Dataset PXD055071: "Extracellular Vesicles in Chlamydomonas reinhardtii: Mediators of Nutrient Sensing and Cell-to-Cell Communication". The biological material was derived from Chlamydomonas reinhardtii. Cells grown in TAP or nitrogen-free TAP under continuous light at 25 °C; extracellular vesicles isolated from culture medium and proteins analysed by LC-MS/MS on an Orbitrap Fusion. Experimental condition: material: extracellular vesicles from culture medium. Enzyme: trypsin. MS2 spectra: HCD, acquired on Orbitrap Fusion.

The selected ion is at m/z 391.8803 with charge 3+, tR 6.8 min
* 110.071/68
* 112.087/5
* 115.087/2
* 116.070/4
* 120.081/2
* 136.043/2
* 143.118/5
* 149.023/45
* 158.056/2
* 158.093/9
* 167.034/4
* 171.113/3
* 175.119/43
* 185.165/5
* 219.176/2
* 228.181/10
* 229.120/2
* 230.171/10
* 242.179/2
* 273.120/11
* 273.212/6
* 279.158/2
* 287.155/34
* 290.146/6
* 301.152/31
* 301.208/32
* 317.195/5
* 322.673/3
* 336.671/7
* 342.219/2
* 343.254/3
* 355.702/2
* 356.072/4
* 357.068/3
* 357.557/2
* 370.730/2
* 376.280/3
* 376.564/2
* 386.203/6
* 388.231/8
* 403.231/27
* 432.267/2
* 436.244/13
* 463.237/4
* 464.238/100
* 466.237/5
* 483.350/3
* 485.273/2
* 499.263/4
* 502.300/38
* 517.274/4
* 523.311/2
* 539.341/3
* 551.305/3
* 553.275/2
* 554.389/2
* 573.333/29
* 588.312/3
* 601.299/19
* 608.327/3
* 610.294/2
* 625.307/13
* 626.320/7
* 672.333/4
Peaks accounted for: y1 (175.119) | y2 (290.146) | y3 (403.231) | y4 (502.300) | y5 (573.333) | y6^2+ (355.702) | b1 (301.208) | b2 (464.238) | b3 (601.299) | b3^2+ (301.152) | b4 (672.333) | b4^2+ (336.671) | b5^2+ (386.203) | y1-NH3 (158.093) | y2-NH3 (273.120) | y4-NH3 (485.273) | a1 (273.212) | a2 (436.244) | int AV-CO (143.118) | int AV (171.113) | int ID (229.120) | immonium H (110.071) | immonium R-NH3 (112.087) | intact tag (230.171)
Match: [+229.1629]-AM[+31.9898]HAVIDR, probable
Modifications: a TMT 6/10/11-plex tag on the N-terminus and dioxidation on M2 | Chemical formula: C46[13C]4H85N14[15N]O15S | Theoretical neutral mass: 1172.6175 Da | Precursor error: +1.4 ppm | Matched intensity: 69% | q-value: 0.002 | From protein: Ribulose bisphosphate carboxylase large chain (rbcL, P00877) | Species: Chlamydomonas reinhardtii